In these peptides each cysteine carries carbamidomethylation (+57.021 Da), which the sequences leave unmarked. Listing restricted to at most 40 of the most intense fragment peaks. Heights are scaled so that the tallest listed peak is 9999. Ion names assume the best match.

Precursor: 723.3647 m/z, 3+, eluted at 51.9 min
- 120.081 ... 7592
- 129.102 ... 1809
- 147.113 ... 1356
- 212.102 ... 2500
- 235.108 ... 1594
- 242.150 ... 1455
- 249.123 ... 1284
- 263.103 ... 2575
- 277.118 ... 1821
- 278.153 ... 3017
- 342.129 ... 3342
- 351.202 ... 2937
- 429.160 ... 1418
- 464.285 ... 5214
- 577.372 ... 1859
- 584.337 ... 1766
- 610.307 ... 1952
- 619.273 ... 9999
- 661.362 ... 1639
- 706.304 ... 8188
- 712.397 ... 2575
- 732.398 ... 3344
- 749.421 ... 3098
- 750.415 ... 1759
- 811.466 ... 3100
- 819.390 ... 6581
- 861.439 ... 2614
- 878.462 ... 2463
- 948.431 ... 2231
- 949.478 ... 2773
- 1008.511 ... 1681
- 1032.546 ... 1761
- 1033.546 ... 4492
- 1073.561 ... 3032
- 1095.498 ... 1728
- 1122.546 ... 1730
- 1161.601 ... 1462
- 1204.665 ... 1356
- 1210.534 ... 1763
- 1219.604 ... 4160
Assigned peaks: F immonium 120.081; y1-H2O 129.102; y1 147.113; int. FD-CO 235.108; int. IQ 242.150; int. FE-CO 249.123; int. FD 263.103; int. FE 277.118; y2 278.153; int. PED 342.129; int. SPED 429.160; b5 584.337; y5 619.273; y6 706.304; b6 712.397; b7 811.466; y7 819.390; y8 948.431; b9 1073.561; y9 1095.498; y10 1210.534
Sequence: VKENIQVFDFELSPEDMK
ID confidence: fairly high
Next best: none
Formula: C97H150N22O32S
Precursor mass error: +9.9 ppm
Backbone bonds with an ion: 11 of 17
Protein: NADP-dependent oxidoreductase domain-containing protein (LOC538060, A0ABI0NIP5)
Protein positions: 277-294
Protein's organism: Bos taurus

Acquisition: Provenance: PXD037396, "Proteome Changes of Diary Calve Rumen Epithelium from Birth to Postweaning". Organism: Bos taurus. Sample details: strain: Holstein; material: rumen epithelium. Digestion of the proteins employed trypsin. Instrument: Q Exactive HF; fragmentation: HCD.